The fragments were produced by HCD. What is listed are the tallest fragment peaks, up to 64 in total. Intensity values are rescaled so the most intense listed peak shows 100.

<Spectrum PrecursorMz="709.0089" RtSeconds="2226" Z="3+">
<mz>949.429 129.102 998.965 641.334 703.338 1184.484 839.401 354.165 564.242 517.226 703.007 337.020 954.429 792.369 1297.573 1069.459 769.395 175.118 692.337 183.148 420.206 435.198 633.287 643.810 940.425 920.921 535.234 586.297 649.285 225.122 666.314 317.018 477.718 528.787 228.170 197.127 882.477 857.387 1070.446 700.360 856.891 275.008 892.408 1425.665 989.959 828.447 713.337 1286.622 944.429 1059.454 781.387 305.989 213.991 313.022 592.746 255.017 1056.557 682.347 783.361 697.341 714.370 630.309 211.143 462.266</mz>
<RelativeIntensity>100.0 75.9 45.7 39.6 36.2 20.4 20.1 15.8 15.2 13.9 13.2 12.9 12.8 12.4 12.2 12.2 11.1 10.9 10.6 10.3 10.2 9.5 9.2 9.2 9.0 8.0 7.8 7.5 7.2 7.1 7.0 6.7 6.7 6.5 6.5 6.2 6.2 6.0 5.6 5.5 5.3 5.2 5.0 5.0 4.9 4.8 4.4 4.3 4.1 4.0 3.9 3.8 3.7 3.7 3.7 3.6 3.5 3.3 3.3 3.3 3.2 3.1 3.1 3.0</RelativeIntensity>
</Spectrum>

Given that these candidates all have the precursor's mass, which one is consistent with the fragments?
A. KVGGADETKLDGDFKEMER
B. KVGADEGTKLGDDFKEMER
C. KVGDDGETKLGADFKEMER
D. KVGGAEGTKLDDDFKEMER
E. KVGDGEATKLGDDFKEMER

The peptide is KVGGAEGTKLDDDFKEMER (D).

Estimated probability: 99%
Ions assigned: 949.429 (y17++), 998.965 (y18++), 703.338 (parent-NH3+++), 1184.484 (y9), 839.401 (y6), 564.242 (y4), 703.007 (parent-H2O+++), 954.429 (y7), 792.369 (y13++), 1297.573 (y10), 1069.459 (y8), 175.118 (y1), 692.337 (y5), 420.206 (y6++), 435.198 (y3), 633.287 (y17+++), 643.810 (b13++), 940.425 (y17-H2O++), 920.921 (y16++), 535.234 (y8++), 586.297 (b12++), 649.285 (y10++), 666.314 (y18+++), 477.718 (y7++), 528.787 (b11++), 228.170 (b2), 857.387 (y14++ iso1), 700.360 (b8), 856.891 (y14++), 892.408 (y15++), 1425.665 (y11), 989.959 (y18-H2O++), 828.447 (b9), 713.337 (y11++), 1286.622 (b13), 781.387 (b15++), 592.746 (y9++), 1056.557 (b11), 682.347 (b8-H2O), 783.361 (y13-H2O++), 211.143 (b2-NH3), 462.266 (b10-H2O++)